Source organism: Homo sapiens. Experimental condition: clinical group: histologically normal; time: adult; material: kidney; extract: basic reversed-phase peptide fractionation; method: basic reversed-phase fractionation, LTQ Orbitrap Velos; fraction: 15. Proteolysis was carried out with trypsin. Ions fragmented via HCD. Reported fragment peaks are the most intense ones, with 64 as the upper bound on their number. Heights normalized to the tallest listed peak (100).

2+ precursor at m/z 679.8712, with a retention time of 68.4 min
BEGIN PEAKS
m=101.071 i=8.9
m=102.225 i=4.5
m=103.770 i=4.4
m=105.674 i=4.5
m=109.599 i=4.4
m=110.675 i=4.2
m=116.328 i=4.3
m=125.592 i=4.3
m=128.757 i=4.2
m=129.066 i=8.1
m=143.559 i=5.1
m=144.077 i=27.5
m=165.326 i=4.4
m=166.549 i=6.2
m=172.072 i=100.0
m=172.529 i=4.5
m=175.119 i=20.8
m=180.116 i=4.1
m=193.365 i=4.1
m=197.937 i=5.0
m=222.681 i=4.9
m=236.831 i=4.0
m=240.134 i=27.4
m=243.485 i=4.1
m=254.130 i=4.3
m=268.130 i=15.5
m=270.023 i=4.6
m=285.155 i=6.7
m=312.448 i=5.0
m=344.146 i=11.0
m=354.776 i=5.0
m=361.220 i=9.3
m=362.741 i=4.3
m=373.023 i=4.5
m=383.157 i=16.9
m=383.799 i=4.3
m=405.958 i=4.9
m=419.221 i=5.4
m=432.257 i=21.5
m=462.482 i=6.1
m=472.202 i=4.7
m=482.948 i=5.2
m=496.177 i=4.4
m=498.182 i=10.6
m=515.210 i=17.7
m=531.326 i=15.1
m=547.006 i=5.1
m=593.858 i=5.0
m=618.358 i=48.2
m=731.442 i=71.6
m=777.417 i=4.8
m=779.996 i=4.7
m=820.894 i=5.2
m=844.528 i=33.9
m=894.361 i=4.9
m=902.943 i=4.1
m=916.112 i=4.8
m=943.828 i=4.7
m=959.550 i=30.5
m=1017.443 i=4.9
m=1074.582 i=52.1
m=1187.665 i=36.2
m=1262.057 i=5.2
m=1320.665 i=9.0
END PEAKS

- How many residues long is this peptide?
  Its length is 12 residues.

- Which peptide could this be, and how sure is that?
  #1 (+43.01)-QIDDILSVASVR: 0.99

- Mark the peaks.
  172.072 [b1]; 731.442 [y7]; 1074.582 [y10]; 618.358 [y6]; 1187.665 [y11]; 844.528 [y8]; 959.550 [y9]; 144.077 [a1]; 432.257 [y4]; 175.119 [y1]; 515.210 [b4]; 383.157 [b3-NH3]; 268.130 [b2-NH3]; 531.326 [y5]; 344.146 [internal-IDD]; 498.182 [b4-NH3]; 361.220 [y3]; 101.071 [immonium Q]; 285.155 [b2]